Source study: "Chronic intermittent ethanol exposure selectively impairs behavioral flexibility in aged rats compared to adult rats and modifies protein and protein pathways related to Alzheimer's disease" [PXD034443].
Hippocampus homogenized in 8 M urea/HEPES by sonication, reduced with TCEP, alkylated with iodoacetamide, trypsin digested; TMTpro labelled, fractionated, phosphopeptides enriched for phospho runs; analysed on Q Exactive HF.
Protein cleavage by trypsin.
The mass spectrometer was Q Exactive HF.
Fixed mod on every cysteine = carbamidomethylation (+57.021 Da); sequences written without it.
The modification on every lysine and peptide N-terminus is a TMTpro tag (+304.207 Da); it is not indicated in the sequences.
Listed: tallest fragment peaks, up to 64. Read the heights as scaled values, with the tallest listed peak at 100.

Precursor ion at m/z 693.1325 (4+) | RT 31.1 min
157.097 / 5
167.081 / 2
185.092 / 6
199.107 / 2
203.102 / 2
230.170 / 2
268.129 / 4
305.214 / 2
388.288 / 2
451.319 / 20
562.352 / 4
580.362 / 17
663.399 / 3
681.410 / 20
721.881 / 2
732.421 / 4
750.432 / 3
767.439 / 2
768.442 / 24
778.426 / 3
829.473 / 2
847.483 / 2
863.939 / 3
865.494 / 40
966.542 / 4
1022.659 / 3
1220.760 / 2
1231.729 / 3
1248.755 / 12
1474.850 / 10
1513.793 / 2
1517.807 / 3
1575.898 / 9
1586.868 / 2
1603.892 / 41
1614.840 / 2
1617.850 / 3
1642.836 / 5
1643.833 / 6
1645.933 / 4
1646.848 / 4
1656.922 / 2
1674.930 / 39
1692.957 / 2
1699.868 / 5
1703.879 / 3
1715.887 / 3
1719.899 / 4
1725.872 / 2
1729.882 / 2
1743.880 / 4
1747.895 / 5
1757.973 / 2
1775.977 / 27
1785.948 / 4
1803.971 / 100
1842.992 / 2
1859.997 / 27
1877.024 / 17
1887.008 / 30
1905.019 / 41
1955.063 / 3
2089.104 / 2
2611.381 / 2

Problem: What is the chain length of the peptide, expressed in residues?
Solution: A total of 16 residues.

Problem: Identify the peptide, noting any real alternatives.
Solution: KREPEPEEAETPSTEK, 0.99

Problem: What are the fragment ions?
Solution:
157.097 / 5 [PS-CO internal]
167.081 / 2 [PS-H2O internal]
185.092 / 6 [PS internal]
199.107 / 2 [TP internal]
203.102 / 2 [unassigned]
230.170 / 2 [unassigned]
268.129 / 4 [unassigned]
305.214 / 2 [cleaved tag]
388.288 / 2 [unassigned]
451.319 / 20 [y1]
562.352 / 4 [y2-H2O]
580.362 / 17 [y2]
663.399 / 3 [y3-H2O]
681.410 / 20 [y3]
721.881 / 2 [unassigned]
732.421 / 4 [unassigned]
750.432 / 3 [y4-H2O]
767.439 / 2 [unassigned]
768.442 / 24 [y4]
778.426 / 3 [unassigned]
829.473 / 2 [unassigned]
847.483 / 2 [y5-H2O]
863.939 / 3 [unassigned]
865.494 / 40 [y5]
966.542 / 4 [y6]
1022.659 / 3 [b3]
1220.760 / 2 [a5]
1231.729 / 3 [b5-NH3]
1248.755 / 12 [b5]
1474.850 / 10 [b7]
1513.793 / 2 [unassigned]
1517.807 / 3 [unassigned]
1575.898 / 9 [a8]
1586.868 / 2 [b8-NH3]
1603.892 / 41 [b8]
1614.840 / 2 [unassigned]
1617.850 / 3 [unassigned]
1642.836 / 5 [unassigned]
1643.833 / 6 [unassigned]
1645.933 / 4 [unassigned]
1646.848 / 4 [unassigned]
1656.922 / 2 [b9-H2O]
1674.930 / 39 [b9]
1692.957 / 2 [unassigned]
1699.868 / 5 [unassigned]
1703.879 / 3 [unassigned]
1715.887 / 3 [unassigned]
1719.899 / 4 [unassigned]
1725.872 / 2 [unassigned]
1729.882 / 2 [unassigned]
1743.880 / 4 [unassigned]
1747.895 / 5 [unassigned]
1757.973 / 2 [unassigned]
1775.977 / 27 [a10]
1785.948 / 4 [b10-H2O]
1803.971 / 100 [b10]
1842.992 / 2 [unassigned]
1859.997 / 27 [unassigned]
1877.024 / 17 [a11]
1887.008 / 30 [b11-H2O]
1905.019 / 41 [b11]
1955.063 / 3 [unassigned]
2089.104 / 2 [b13]
2611.381 / 2 [unassigned]

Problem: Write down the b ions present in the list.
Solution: b3, b5, b7, b8, b9, b10, b11 and b13.

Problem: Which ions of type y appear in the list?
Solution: y1, y2, y3, y4, y5 and y6.